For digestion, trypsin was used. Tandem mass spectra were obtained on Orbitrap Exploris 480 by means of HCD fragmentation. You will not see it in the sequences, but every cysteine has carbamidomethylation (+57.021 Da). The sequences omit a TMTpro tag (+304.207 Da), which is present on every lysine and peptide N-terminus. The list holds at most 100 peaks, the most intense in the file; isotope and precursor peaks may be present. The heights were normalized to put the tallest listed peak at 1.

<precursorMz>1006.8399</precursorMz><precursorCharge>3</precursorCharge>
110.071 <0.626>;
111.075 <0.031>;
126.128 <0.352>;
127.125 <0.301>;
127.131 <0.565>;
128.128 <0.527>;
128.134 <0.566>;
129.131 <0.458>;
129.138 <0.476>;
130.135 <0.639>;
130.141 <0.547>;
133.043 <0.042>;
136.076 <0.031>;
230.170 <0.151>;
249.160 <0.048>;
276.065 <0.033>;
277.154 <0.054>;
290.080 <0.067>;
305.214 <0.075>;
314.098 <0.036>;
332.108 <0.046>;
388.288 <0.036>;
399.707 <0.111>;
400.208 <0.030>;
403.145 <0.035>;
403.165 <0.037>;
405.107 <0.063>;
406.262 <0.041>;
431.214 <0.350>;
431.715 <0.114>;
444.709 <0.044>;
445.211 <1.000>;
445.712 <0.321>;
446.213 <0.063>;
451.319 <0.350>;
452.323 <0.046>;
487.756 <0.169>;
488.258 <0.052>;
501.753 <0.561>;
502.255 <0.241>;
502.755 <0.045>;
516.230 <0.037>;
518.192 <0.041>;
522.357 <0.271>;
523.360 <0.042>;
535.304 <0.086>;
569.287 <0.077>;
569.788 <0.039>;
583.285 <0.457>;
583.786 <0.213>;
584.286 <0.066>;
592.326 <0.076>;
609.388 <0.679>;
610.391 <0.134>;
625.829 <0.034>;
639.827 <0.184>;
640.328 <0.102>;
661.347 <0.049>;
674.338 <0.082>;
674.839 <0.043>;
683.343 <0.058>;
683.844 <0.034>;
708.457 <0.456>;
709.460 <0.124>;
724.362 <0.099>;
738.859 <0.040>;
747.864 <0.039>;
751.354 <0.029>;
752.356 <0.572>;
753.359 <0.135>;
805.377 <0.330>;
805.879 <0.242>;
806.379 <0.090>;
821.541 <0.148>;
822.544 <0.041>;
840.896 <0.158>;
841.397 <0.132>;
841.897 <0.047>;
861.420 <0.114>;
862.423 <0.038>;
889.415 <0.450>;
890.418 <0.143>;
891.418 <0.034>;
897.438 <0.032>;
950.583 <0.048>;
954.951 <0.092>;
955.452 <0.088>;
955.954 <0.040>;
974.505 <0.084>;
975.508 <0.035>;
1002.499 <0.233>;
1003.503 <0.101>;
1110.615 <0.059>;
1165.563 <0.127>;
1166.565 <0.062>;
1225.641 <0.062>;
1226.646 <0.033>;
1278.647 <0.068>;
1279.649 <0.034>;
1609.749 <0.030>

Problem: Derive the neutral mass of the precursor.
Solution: The neutral mass is 3017.498 Da, from (m/z − 1.00728) × 3.

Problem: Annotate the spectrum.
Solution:
110.071  H immonium
111.075  H immonium iso1
126.128  tag reporter
127.125  tag reporter
127.131  tag reporter
128.128  tag reporter
128.134  tag reporter
129.131  tag reporter
129.138  tag reporter
130.135  tag reporter
130.141  tag reporter
133.043  C(cam) immonium
136.076  Y immonium
249.160  internal-IY-CO
276.065  internal-DC
277.154  internal-IY
290.080  internal-CE
305.214  whole tag
314.098  internal-SED-H2O
332.108  internal-SED
403.145  internal-SEDA
403.165  internal-CEI
405.107  internal-DCE
406.262  b1
445.211  b5^2
445.712  b5^2 iso1
446.213  b5^2 iso2
451.319  y1
452.323  y1 iso1
501.753  b6^2
502.255  b6^2 iso1
502.755  b6^2 iso2
518.192  internal-LDCE
522.357  y2
523.360  y2 iso1
535.304  b2
583.285  b7^2
583.786  b7^2 iso1
584.286  b7^2 iso2
592.326  b3
609.388  y3
610.391  y3 iso1
639.827  b8^2
640.328  b8^2 iso1
661.347  y9-NH3^2
674.338  b9-H2O^2
674.839  b9-H2O^2 iso1
683.343  b9^2
683.844  b9^2 iso1
708.457  y4
709.460  y4 iso1
724.362  a4
738.859  b10-H2O^2
747.864  b10^2
752.356  b4
753.359  b4 iso1
805.377  b11^2
805.879  b11^2 iso1
806.379  b11^2 iso2
821.541  y5
822.544  y5 iso1
840.896  b12^2
841.397  b12^2 iso1
841.897  b12^2 iso2
861.420  a5
862.423  a5 iso1
889.415  b5
890.418  b5 iso1
891.418  b5 iso2
897.438  b13^2
950.583  y6
954.951  b14^2
955.452  b14^2 iso1
955.954  b14^2 iso2
974.505  a6
975.508  a6 iso1
1002.499  b6
1003.503  b6 iso1
1110.615  y7
1165.563  b7
1166.565  b7 iso1
1225.641  y8
1226.646  y8 iso1
1278.647  b8
1279.649  b8 iso1
1609.749  b11

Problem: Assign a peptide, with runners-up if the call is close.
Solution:
1. TEGCHIYLSEDALDCEIVSAK, secure, 99%

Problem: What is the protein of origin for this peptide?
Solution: Adenylyl cyclase-associated protein 2 (CAP2, P40123), residues 416 to 436.

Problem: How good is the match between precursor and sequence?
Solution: Calculated m/z: 1006.8396; error: +0.2 ppm.